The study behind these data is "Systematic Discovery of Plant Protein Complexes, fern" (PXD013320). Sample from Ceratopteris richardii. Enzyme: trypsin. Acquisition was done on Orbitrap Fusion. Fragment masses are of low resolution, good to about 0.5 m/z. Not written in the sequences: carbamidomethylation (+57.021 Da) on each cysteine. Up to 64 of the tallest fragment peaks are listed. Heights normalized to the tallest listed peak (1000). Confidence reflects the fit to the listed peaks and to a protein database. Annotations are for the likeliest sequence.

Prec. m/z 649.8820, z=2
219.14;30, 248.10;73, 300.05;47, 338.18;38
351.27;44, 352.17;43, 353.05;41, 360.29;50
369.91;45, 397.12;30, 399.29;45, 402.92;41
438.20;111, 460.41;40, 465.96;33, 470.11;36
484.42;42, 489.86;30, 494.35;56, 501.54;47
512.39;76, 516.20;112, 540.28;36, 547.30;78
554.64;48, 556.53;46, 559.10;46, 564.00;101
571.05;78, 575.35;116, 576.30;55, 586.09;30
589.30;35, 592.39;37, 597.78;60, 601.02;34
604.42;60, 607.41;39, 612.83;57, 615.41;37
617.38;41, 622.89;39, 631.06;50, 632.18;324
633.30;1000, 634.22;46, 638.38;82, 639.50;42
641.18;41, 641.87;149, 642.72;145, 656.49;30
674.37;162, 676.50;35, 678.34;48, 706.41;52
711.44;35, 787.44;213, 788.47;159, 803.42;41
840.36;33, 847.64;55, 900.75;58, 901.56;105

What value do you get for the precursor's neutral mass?
It comes to 1297.749 Da, via (m/z − 1.00728) × 2.

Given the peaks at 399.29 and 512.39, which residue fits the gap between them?
The distance between the peaks is 113.10, which fits the residue mass of leucine or isoleucine (L/I), 113.08.

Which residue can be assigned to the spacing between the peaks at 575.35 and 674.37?
Difference 99.02, in line with valine (V) (residue mass 99.07).

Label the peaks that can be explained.
460.41: y4 | 575.35: y5 | 674.37: y6 | 787.44: y7 | 399.29: b4 | 512.39: b5 | 656.49: y6-H2O | 494.35: b5-H2O | 607.41: b6-H2O | 706.41: b7-H2O | 484.42: a5 | 641.87: parent-NH3++ | 576.30: y5 M+1

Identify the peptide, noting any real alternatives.
EGLVLLVDAIEK
Probability: 0.99

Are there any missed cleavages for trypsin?
There are none.

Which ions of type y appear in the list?
y4, y5, y6 and y7.

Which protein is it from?
phosphopyruvate hydratase (KP509_08G051400, A0A8T2UCE3), residues 281 to 292.

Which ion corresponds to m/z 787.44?
The peak at m/z 787.44 is y7: the last 7 residues (LVDAIEK), charge 1+.